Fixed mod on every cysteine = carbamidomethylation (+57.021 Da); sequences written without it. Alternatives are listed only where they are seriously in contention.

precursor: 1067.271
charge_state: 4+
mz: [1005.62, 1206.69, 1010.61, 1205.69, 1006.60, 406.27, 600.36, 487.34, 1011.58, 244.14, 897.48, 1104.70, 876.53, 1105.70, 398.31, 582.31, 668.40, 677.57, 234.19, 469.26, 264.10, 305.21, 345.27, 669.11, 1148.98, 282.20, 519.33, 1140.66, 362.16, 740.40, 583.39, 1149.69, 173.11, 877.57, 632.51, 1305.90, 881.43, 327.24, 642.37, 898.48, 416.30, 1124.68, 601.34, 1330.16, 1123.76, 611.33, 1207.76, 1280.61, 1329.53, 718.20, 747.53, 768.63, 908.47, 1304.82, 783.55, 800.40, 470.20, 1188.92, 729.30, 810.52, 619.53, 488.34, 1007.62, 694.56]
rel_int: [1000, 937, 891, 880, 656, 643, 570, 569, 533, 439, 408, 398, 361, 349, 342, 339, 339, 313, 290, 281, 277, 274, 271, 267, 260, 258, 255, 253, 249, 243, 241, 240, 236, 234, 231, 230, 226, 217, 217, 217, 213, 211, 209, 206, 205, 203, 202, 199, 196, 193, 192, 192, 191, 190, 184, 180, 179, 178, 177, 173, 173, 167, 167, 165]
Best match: DQTAALPLAAEETANLPPS[Phospho]PPPSPASEQTVTVEEDLLTASK
How sure: 0.40
Other possibilities: DQTAALPLAAEETANLPPSPPPS[Phospho]PASEQTVTVEEDLLTASK (0.35); DQTAALPLAAEETANLPPSPPPSPAS[Phospho]EQTVTVEEDLLTASK (0.10); DQTAALPLAAEETANLPPSPPPSPASEQT[Phospho]VTVEEDLLTASK (0.05)
The peaks do not settle the modification site.
Protein match: Microtubule-associated protein 2 (MAP2, P11137)
Organism: Homo sapiens
Matched peaks for the first candidate: y2 234.19, y3 305.21, y4 406.27, y5 519.33, y6 632.51, y7 747.53, y8 876.53, y9 1005.62, y10 1104.70, y11 1205.69, y12 1304.82, y22++ 1148.98, y25++ 1329.53, b2 244.14, b3 345.27, b4 416.30, b5 487.34, b6 600.36, b8 810.52, b9 881.43, b3-H2O 327.24, b4-H2O 398.31, b5-H2O 469.26, b6-H2O 582.31, b5 isotope 488.34, b6 isotope 601.34, y8 isotope 877.57, y9 isotope 1006.60, y10 isotope 1105.70

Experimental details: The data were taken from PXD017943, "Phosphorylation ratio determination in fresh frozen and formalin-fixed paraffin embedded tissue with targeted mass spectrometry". Material from Homo sapiens was analysed. The sample: material: formalin-fixed paraffin-embedded brain tissue; clinical group: glioblastoma multiforme. The mass spectrometer was Orbitrap Fusion Lumos. The fragment scans are low resolution (about ±0.5 m/z).